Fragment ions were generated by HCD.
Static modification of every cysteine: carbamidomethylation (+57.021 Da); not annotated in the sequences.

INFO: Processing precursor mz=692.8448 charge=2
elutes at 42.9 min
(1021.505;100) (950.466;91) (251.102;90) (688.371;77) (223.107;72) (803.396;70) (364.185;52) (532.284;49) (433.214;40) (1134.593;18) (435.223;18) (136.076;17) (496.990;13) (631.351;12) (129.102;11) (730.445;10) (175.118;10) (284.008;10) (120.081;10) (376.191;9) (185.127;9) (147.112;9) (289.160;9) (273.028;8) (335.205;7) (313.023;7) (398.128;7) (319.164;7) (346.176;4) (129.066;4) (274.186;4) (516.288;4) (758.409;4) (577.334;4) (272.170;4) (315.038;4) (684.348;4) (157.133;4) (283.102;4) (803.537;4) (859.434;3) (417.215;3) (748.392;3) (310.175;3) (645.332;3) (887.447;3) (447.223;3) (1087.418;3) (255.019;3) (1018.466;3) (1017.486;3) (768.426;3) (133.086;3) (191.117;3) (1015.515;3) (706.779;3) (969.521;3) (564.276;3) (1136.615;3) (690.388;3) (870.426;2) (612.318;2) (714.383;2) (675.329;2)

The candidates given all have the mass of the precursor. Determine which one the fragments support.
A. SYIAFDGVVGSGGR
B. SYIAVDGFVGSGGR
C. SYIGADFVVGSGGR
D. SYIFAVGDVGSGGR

Option A. Ion types: b and y; matched: 14 for A, 11 for B, 11 for C and 10 for D.

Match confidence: firm, 99%
Peak annotations:
mz,ion
120.08,Imm-F
136.08,Imm-Y
157.13,internal-IA-CO
175.12,y1
185.13,internal-IA
223.11,a2
251.10,b2
289.16,y3
346.18,b3-H2O
364.19,b3
376.19,y4
417.22,b4-H2O
433.21,y5
435.22,b4
447.22,internal-IAFD
532.28,y6
564.28,b5-H2O
631.35,y7
688.37,y8
803.40,y9
950.47,y10
1021.51,y11
1134.59,y12